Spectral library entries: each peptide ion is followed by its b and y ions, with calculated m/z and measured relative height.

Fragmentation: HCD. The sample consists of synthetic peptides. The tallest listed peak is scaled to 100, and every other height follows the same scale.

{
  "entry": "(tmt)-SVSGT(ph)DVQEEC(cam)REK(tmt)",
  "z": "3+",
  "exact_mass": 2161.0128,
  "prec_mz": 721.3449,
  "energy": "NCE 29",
  "mz_values": [317.202, 331.213, 376.276, 411.229, 416.271, 475.750, 503.303, 505.318, 540.271, 604.301, 653.835, 711.348, 856.365, 873.882, 1212.535],
  "intensity_values": [7, 3, 14, 29, 11, 15, 5, 6, 9, 13, 100, 68, 18, 3, 3],
  "assignment": ["b1", "y3 2+", "y1", "y4 2+", "b2", "y5 2+", "b3", "y2", "y6 2+", "y7 2+", "y8 2+", "y9 2+", "b6", "y12 2+", "b9"]
}

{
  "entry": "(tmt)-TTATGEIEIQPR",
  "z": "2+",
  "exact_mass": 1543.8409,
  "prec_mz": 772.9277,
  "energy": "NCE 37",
  "mz_values": [175.119, 272.172, 331.218, 400.230, 432.266, 503.303, 513.314, 604.350, 642.357, 661.372, 755.441, 790.414, 884.484, 903.498, 941.505, 1032.541, 1042.553, 1113.590, 1145.625, 1214.638, 1273.684],
  "intensity_values": [20, 50, 44, 14, 28, 26, 63, 25, 10, 17, 37, 100, 5, 36, 29, 89, 30, 27, 23, 46, 15],
  "assignment": ["y1", "y2", "b1", "y3", "b2", "b3", "y4", "b4", "y5", "b5", "y6", "b6", "y7", "b7", "y8", "b8", "y9", "y10", "b9", "y11", "b10"]
}

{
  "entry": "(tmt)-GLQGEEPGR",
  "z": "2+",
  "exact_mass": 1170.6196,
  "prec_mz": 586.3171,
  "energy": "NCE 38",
  "mz_values": [175.119, 232.140, 287.192, 329.193, 400.276, 458.236, 528.334, 585.356, 644.300, 714.398, 772.358, 843.441, 885.442, 997.515],
  "intensity_values": [28, 1, 13, 100, 17, 18, 16, 11, 8, 31, 6, 40, 3, 5],
  "assignment": ["y1", "y2", "b1", "y3", "b2", "y4", "b3", "b4", "y6", "b5", "y7", "b6", "y8", "b8"]
}

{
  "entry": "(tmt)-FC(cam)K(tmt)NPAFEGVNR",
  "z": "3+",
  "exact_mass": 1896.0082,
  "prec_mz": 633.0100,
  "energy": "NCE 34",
  "mz_values": [175.119, 289.162, 377.239, 445.252, 447.767, 504.789, 537.269, 553.315, 574.294, 588.834, 662.368, 680.880, 721.363, 726.889, 755.400, 760.896, 792.400, 804.934, 861.956, 889.453, 1003.496, 1008.570],
  "intensity_values": [49, 7, 13, 49, 22, 100, 8, 13, 13, 67, 34, 8, 27, 41, 55, 28, 11, 19, 28, 37, 10, 7],
  "assignment": ["y1", "y2", "b1", "y4", "b3 2+", "b4 2+", "b2", "b5 2+", "y5", "b6 2+", "b7 2+", "y10 2+", "y6", "b8 2+", "b9 2+", "y11 2+", "y7", "b10 2+", "b11 2+", "y8", "y9", "b4"]
}

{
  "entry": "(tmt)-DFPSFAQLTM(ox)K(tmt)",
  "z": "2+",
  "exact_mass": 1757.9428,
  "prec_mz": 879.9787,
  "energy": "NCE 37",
  "mz_values": [345.197, 376.276, 492.266, 523.311, 542.307, 589.318, 624.359, 676.350, 737.443, 823.419, 865.501, 894.456, 936.539, 1022.514, 1135.599, 1236.646, 1267.692],
  "intensity_values": [100, 25, 55, 4, 1, 8, 7, 16, 4, 20, 3, 23, 3, 29, 12, 7, 4],
  "assignment": ["b1", "y1", "b2", "y2", "y7 2+", "b3", "y3", "b4", "y4", "b5", "y5", "b6", "y6", "b7", "b8", "b9", "y9"]
}

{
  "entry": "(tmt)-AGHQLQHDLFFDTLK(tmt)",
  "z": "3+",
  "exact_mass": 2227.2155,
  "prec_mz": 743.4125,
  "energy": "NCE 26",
  "mz_values": [120.081, 301.207, 312.177, 358.229, 368.719, 376.276, 432.748, 489.360, 495.288, 501.278, 558.791, 590.407, 615.333, 623.346, 682.874, 688.867, 705.434, 736.430, 746.904, 762.401, 803.446, 819.915, 852.503, 864.489, 867.475, 870.439, 926.981, 936.004, 964.515, 999.571, 1001.548, 1112.655, 1116.575, 1227.682, 1229.659, 1364.741],
  "intensity_values": [1, 2, 6, 1, 7, 27, 14, 15, 6, 19, 100, 35, 84, 8, 18, 68, 39, 14, 3, 23, 2, 33, 52, 25, 2, 9, 6, 1, 2, 38, 5, 19, 1, 16, 3, 5],
  "assignment": ["immonium F", "b1", "b4 2+", "b2", "b5 2+", "y1", "b6 2+", "y2", "b3", "b7 2+", "b8 2+", "y3", "b9 2+", "b4", "y9 2+", "b10 2+", "y4", "b5", "y10 2+", "b11 2+", "y11 2+", "b12 2+", "y5", "b6", "y12 2+", "b13 2+", "b14 2+", "y13 2+", "y14 2+", "y6", "b7", "y7", "b8", "y8", "b9", "y9"]
}

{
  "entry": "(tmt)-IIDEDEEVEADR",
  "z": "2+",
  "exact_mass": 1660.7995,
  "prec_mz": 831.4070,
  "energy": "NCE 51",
  "mz_values": [175.119, 290.146, 343.254, 361.183, 456.338, 490.226, 571.365, 589.294, 700.408, 718.337, 815.435, 847.379, 944.477, 1091.449],
  "intensity_values": [100, 6, 48, 16, 13, 4, 36, 5, 8, 3, 36, 4, 10, 2],
  "assignment": ["y1", "y2", "b1", "y3", "b2", "y4", "b3", "y5", "b4", "y6", "b5", "y7", "b6", "y9"]
}

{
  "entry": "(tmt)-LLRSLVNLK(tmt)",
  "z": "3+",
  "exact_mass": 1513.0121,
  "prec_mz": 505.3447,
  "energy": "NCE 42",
  "mz_values": [306.723, 343.254, 350.239, 376.276, 406.781, 456.338, 489.360, 513.337, 529.848, 569.879, 586.390, 603.403, 612.439, 699.471, 702.471, 812.556, 815.555, 902.587, 911.624, 1025.667],
  "intensity_values": [28, 31, 12, 100, 9, 28, 52, 38, 3, 10, 34, 85, 3, 4, 27, 6, 7, 15, 7, 13],
  "assignment": ["b3 2+", "b1", "b4 2+", "y1", "b5 2+", "b2", "y2", "b7 2+", "y7 2+", "b8 2+", "y8 2+", "y3", "b3", "b4", "y4", "b5", "y5", "y6", "b6", "b7"]
}